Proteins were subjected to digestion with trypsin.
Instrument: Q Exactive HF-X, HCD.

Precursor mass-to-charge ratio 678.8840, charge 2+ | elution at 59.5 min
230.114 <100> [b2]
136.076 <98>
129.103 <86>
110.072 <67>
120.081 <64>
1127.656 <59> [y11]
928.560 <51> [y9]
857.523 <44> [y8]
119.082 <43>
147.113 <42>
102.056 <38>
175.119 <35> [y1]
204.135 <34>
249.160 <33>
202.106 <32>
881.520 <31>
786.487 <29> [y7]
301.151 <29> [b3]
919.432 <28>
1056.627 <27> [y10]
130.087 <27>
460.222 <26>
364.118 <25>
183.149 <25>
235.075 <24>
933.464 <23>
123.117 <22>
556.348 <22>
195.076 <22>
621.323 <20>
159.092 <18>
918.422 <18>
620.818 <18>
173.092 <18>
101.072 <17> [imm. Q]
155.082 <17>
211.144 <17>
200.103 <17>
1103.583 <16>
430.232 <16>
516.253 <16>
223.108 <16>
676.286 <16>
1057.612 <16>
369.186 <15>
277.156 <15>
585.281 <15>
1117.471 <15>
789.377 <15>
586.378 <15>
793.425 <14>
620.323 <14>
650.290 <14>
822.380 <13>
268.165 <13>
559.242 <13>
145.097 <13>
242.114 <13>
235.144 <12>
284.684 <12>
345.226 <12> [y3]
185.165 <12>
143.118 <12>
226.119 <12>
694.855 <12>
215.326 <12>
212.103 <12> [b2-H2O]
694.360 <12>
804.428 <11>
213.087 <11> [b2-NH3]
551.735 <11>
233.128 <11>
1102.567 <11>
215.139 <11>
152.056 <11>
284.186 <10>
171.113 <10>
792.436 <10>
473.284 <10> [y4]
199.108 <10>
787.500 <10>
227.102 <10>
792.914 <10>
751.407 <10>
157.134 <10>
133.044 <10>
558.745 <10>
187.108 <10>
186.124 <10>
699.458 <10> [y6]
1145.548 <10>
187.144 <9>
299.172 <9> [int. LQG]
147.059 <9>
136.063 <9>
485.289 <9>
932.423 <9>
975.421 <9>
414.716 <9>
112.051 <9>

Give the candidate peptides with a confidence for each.
1. TQAQAASILQGLR 0.99

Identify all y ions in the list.
y1, y3, y4, y6, y7, y8, y9, y10 and y11.

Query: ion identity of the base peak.
m/z 230.114: b2, the first 2 residues (TQ), charge 1+.

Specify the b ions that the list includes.
b2 and b3.